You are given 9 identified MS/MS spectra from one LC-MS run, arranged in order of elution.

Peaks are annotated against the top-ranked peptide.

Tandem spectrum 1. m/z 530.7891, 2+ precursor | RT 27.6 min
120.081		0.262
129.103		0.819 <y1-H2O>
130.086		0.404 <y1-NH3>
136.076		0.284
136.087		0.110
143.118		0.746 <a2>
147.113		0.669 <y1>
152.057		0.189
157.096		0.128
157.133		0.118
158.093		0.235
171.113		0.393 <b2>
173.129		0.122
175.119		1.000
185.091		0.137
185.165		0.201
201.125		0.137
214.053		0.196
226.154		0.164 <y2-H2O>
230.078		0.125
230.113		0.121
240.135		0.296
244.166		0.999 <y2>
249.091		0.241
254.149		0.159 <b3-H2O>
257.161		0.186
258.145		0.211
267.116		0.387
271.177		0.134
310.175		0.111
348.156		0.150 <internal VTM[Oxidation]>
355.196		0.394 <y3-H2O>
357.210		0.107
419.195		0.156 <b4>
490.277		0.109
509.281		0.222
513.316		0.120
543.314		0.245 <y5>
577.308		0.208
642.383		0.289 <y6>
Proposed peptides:
* AVTM[Oxidation]VAVEPK | 99%
Modifications: oxidation on M4; Monoisotopic mass: 1059.5634 Da; Mass error: +0.2 ppm; Matched intensity: 50%; Protein match: Cysteine synthase (cysK, B4EZR5); Species: Proteus mirabilis

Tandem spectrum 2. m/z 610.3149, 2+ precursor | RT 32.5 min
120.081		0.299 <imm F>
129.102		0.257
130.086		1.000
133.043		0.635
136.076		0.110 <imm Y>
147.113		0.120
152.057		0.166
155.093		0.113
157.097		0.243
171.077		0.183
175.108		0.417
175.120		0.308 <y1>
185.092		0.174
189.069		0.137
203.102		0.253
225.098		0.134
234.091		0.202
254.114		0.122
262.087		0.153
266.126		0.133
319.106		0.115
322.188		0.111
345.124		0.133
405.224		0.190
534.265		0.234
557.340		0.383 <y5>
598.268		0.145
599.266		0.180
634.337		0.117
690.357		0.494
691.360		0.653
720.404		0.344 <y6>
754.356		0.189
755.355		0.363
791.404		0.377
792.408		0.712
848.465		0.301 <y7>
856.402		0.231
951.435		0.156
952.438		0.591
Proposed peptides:
* FSHQYPALTR | 90%
Modifications: none; Monoisotopic mass: 1218.6146 Da; Mass error: +0.6 ppm; Matched intensity: 16%; Protein match: Bifunctional glutamine synthetase adenylyltransferase/adenylyl-removing enzyme (glnE, B4EW47); Species: Proteus mirabilis

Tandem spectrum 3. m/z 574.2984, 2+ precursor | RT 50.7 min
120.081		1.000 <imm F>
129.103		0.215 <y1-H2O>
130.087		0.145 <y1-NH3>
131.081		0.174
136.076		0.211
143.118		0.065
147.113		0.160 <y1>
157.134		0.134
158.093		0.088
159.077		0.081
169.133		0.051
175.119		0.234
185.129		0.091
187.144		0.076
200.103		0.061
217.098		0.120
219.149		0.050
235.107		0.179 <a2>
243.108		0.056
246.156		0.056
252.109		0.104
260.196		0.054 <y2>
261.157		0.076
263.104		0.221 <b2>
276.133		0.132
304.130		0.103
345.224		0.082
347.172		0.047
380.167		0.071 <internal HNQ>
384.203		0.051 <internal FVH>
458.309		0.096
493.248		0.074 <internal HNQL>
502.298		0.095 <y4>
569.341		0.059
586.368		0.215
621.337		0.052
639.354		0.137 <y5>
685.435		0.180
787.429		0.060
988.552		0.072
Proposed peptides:
* FDFVHNQLK | 99%
Modifications: none; Monoisotopic mass: 1146.5822 Da; Mass error: +0.0 ppm; Matched intensity: 46%; Protein match: DNA replication terminus site-binding protein (tus, B4EVY6); Species: Proteus mirabilis

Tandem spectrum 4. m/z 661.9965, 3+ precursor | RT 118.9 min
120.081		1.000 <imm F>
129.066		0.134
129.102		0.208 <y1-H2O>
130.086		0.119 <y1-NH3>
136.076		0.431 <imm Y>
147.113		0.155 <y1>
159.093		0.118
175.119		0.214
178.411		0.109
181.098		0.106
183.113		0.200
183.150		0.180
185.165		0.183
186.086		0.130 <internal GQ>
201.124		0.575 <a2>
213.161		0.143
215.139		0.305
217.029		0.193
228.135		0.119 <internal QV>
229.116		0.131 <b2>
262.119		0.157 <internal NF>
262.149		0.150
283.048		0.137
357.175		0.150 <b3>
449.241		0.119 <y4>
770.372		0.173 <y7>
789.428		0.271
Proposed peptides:
* DLQVGQQLNFASAYSQSK | 90%
Modifications: none; Monoisotopic mass: 1982.9698 Da; Mass error: -1.1 ppm; Matched intensity: 59%; Protein match: Phage replication protein (EP0005, B4EV48); Species: Proteus mirabilis

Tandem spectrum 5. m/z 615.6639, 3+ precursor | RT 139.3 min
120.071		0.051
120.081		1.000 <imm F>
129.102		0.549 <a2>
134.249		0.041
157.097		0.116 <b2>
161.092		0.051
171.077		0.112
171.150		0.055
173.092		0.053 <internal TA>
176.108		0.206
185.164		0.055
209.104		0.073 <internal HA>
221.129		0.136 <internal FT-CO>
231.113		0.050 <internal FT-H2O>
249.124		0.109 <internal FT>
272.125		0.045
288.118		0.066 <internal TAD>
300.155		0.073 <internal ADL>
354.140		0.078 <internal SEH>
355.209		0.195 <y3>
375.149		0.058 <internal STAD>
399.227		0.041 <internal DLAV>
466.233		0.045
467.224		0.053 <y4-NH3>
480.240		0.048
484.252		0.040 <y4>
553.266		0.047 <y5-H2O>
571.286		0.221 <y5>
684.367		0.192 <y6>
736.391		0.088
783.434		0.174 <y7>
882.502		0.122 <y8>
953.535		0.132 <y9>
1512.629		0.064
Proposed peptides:
* GVFTSTADLAVVISEHAK | 90%
Modifications: none; Monoisotopic mass: 1843.9680 Da; Mass error: +1.0 ppm; Matched intensity: 81%; Protein match: Exported protein (PMI1297, B4EVY8); Species: Proteus mirabilis

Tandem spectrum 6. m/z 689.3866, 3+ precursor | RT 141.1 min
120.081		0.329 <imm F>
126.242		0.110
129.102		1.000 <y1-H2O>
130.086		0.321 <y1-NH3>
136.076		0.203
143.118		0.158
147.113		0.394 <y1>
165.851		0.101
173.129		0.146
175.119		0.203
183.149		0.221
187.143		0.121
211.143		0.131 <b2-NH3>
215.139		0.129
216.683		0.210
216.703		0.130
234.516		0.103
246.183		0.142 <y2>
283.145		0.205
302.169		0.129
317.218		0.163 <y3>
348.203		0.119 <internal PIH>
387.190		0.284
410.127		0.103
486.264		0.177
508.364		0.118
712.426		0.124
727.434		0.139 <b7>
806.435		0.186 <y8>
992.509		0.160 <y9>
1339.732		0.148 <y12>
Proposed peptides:
* KVDTIGIPIHWGFEGVAVK | 90%
Modifications: none; Monoisotopic mass: 2065.1360 Da; Mass error: +0.9 ppm; Matched intensity: 52%; Protein match: Formate dehydrogenase-O, major subunit (fdoG, B4F0S4); Species: Proteus mirabilis

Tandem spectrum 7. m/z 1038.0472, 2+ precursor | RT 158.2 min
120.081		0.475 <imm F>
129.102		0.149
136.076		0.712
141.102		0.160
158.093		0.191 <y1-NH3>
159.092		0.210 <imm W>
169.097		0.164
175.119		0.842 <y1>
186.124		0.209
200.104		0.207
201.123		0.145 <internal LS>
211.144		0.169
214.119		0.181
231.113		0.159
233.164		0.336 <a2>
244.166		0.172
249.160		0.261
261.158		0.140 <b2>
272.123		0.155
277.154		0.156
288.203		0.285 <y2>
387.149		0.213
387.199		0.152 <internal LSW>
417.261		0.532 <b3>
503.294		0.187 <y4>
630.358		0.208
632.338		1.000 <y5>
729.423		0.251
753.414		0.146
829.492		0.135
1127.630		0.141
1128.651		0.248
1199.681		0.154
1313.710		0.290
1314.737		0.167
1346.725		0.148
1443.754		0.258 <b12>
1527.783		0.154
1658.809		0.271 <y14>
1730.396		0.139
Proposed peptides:
* FIRPSELLSWVDETNLR | 90%
Modifications: none; Monoisotopic mass: 2074.0847 Da; Mass error: -2.4 ppm; Matched intensity: 49%; Protein match: Ubiquinone biosynthesis O-methyltransferase (ubiG, B4EZ30); Species: Proteus mirabilis

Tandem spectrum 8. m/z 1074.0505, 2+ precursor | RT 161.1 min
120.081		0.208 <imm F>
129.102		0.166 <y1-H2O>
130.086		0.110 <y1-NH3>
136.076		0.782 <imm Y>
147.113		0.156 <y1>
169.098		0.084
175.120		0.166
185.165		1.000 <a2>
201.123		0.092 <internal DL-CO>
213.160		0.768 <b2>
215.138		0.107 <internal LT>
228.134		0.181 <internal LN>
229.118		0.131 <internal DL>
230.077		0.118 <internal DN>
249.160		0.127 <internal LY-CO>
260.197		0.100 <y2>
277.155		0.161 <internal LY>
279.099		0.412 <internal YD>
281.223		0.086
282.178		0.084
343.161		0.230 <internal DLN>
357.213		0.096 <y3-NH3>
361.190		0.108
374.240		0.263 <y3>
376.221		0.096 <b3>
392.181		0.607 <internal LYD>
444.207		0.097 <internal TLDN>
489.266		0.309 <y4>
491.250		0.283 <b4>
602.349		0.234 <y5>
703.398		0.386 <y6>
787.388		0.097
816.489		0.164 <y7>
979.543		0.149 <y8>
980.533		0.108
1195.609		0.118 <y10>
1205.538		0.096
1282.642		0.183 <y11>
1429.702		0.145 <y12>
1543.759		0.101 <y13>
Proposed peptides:
* VLYDLNFSSEYLTLDNIK | 99%
Modifications: none; Monoisotopic mass: 2146.0834 Da; Mass error: +1.4 ppm; Matched intensity: 91%; Protein match: Glycosyl transferase (PMI3196, B4F152); Species: Proteus mirabilis

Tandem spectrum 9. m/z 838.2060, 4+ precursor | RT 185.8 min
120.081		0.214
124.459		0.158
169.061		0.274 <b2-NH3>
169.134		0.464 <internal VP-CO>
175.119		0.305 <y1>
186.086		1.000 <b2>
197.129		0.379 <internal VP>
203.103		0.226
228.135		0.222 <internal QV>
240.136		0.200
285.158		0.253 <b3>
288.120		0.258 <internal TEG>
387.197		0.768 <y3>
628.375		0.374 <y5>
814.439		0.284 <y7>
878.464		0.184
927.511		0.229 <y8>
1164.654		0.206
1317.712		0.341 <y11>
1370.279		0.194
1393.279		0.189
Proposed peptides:
* GQVPVLQLDNGDILTEGVAIVQYLADLKPDR | 90%
Modifications: none; Monoisotopic mass: 3348.7929 Da; Mass error: +0.6 ppm; Matched intensity: 77%

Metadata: The study covers Candida albicans and Proteus mirabilis HI4320. The study asks why coinfection of enterocytes with Candida albicans and Proteus mirabilis causes more host cell damage than either microbe alone. For proteomics, P. mirabilis was grown in plain cell culture medium (KBM) or in Candida-conditioned KBM (CCM) for 5 h. Bacterial pellets (proteome) and supernatants (secretome) were analysed to compare hemolysin HpmA abundance. Sample conditions: strain: HI4320; medium: KBM cell culture medium; treatment: none (unconditioned medium); time: 5 h. Proteins were subjected to digestion with trypsin. Recorded on Q Exactive HF.